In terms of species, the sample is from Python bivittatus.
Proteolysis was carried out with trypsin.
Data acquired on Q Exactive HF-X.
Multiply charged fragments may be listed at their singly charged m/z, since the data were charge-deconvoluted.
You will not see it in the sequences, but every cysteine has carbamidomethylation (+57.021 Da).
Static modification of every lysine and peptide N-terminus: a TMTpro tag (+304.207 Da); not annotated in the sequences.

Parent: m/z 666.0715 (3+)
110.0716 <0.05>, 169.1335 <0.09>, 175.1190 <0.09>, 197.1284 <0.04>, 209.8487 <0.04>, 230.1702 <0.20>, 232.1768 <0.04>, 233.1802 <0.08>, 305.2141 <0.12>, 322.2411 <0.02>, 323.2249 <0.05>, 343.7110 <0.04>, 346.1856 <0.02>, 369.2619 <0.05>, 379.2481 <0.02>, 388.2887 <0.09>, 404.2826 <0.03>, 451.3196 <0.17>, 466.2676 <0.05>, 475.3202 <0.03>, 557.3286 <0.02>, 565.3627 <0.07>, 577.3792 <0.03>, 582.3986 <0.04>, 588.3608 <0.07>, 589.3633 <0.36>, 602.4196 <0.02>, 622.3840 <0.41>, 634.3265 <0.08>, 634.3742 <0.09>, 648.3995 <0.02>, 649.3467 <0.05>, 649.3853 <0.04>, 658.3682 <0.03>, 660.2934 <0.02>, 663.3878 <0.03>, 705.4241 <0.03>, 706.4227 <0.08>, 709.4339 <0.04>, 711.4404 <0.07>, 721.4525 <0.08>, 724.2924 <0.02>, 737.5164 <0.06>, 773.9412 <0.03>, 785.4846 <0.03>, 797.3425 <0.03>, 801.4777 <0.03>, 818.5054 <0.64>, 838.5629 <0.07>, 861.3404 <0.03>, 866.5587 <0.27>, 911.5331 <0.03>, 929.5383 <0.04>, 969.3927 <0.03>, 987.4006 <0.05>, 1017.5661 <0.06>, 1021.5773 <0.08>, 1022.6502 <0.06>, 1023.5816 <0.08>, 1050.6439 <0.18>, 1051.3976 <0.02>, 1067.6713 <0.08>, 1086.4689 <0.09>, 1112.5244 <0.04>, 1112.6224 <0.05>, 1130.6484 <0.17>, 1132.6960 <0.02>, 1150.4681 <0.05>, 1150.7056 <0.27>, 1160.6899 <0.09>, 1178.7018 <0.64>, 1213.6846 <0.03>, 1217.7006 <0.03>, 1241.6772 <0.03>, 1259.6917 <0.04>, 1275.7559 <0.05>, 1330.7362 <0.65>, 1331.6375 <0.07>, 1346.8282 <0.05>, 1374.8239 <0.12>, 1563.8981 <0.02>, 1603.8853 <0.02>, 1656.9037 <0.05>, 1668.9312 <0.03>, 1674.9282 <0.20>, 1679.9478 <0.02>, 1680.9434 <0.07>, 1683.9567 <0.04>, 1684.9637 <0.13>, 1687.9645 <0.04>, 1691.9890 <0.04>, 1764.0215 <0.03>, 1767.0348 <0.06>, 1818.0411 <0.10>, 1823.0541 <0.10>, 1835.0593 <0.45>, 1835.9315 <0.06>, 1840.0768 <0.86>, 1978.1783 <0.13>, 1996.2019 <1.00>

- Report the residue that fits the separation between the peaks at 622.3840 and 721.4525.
  The gap is 99.0685, which matches valine (V), residue mass 99.0684.

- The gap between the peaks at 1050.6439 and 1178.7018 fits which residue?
  The gap is 128.0579, which matches glutamine (Q), residue mass 128.0586.

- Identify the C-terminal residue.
  K (lysine).

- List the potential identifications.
  #1 KEPSQPVGNK (confidence 0.99)

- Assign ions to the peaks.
  cleaved tag	305.2141
b1++	369.2619
y1	451.3196
y2	565.3627
y3	622.3840
y4	721.4525
b1	737.5164
y5-NH3	801.4777
y5	818.5054
a2	838.5629
b2	866.5587
y6-NH3	929.5383
a4	1022.6502
b4	1050.6439
y8	1130.6484
a5	1150.7056
b5-H2O	1160.6899
b5	1178.7018
y9-H2O	1241.6772
y9	1259.6917
b6	1275.7559
a7	1346.8282
b7	1374.8239
precursor	1996.2019

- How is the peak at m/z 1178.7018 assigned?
  For m/z 1178.7018, the assignment is b5: the first 5 residues (KEPSQ), charge 1+.

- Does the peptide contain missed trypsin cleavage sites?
  The enzyme failed to cut after K1, giving a count of 1.

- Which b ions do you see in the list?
  b1, b2, b4, b5, b6 and b7.